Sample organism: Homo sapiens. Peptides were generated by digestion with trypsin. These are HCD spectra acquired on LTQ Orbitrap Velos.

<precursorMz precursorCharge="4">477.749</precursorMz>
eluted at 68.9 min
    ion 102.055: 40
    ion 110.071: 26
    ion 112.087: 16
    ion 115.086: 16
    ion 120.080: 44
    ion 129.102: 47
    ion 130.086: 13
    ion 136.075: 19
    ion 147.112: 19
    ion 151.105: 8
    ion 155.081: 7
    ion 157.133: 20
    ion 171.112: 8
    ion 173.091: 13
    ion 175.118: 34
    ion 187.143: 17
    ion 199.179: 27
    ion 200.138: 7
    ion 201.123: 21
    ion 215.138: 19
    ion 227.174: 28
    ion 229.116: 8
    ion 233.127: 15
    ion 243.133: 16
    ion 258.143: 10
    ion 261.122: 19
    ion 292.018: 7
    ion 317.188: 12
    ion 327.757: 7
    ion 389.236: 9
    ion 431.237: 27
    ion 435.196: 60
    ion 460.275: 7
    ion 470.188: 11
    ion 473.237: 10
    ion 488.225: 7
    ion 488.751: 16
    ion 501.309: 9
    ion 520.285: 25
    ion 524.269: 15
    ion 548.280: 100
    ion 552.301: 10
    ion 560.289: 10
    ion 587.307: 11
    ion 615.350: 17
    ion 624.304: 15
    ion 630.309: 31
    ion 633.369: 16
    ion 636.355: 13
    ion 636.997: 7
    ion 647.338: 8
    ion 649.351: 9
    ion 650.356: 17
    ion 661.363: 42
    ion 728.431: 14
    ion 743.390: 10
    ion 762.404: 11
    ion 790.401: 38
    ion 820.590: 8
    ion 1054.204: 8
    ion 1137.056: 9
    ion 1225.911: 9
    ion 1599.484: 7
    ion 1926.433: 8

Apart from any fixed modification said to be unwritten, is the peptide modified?
No modification to report.

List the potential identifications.
YRDLIEAADTIGQMRR - 99%

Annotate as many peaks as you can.
102.06 imm. E
112.09 imm. R-NH3
136.08 imm. Y
175.12 y1
435.20 b3
488.75 y8(2+)
520.29 a4
548.28 b4
624.30 y11(2+)
630.31 y5-NH3
633.37 a5
647.34 y5
661.36 b5
743.39 y6-NH3
762.40 a6
790.40 b6

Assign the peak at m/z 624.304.
That peak, m/z 624.304, is y11(2+): the last 11 residues (EAADTIGQMRR), charge 2+.

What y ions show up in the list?
y1, y5, y8 and y11.

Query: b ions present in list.
b3, b4, b5 and b6.

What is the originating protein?
Conserved oligomeric Golgi complex subunit 1 (COG1, Q8WTW3), residues 56 to 71.